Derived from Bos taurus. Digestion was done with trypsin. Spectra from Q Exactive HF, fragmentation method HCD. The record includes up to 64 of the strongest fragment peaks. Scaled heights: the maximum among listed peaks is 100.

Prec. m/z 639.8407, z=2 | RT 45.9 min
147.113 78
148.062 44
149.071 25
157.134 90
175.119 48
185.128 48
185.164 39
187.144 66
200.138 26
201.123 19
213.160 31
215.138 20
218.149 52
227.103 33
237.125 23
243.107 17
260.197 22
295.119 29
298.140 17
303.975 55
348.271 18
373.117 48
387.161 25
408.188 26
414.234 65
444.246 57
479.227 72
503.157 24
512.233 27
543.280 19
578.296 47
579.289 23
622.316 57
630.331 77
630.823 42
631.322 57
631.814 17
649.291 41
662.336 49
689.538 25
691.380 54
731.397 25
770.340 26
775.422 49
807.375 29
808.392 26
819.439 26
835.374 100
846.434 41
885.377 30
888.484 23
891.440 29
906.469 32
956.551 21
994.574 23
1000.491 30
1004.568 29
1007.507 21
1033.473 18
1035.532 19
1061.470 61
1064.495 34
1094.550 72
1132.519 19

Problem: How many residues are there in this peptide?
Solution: The peptide has 12 residues.

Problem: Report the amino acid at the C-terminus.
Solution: K (lysine).

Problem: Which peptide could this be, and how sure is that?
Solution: ALSTSQLVAC[+57.0215]TK
Est. probability: 99%
Close rivals: none

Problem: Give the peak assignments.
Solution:
147.11 → y1
157.13 → a2
185.13 → b2
408.19 → y3
479.23 → y4
578.30 → y5
631.32 → prec-17^2+
691.38 → y6
819.44 → y7
906.47 → y8
1094.55 → y10